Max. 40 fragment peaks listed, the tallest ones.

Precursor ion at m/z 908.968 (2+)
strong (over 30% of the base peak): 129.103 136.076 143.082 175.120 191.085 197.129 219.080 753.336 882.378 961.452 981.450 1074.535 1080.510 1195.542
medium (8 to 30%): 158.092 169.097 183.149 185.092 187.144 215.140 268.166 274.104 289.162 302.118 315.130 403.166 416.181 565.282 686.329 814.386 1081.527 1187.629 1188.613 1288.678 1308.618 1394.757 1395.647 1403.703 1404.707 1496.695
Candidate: LTAQDTILFQYAYNR
Est. probability: 0.99
Elemental formula: C83H125N21O25
Matched intensity: 46%
Cleavages seen: 10 of 14
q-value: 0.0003
Protein match: Porin (NITMOv2_3414, A0A0K2GFS7)
Location: 293-307
Species: Nitrospira moscoviensis
Precursor neutral mass: 1815.921 Da
Matched peaks: 136.076 -> imm. Y, 158.092 -> y1-NH3, 175.120 -> y1, 187.144 -> a2, 197.129 -> b2-H2O, 215.140 -> b2, 268.166 -> b3-H2O, 289.162 -> y2, 315.130 -> internal-AQD, 416.181 -> internal-TAQD, 686.329 -> y5, 814.386 -> y6, 961.452 -> y7, 1074.535 -> y8, 1187.629 -> y9, 1288.678 -> y10, 1403.703 -> y11, 1404.707 -> y11 M+1
Probable second peptide in the scan: SMTTSLDVVEGMQFDR (2+, m/z 908.42): 219.080 -> b2, 753.336 -> y6, 882.378 -> y7, 981.450 -> y8, 1195.542 -> y10

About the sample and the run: The analysed material came from Nitrospira moscoviensis. Recorded for this sample: strain: M-1; genome: NZ_CP011801.1; material: cells; medium: NOB mineral salts medium with nitrite; setting: membrane bioreactor, steady state; extract: membrane protein fraction (DDM solubilised). For digestion, trypsin was used. Measurements were performed with Q Exactive as the instrument.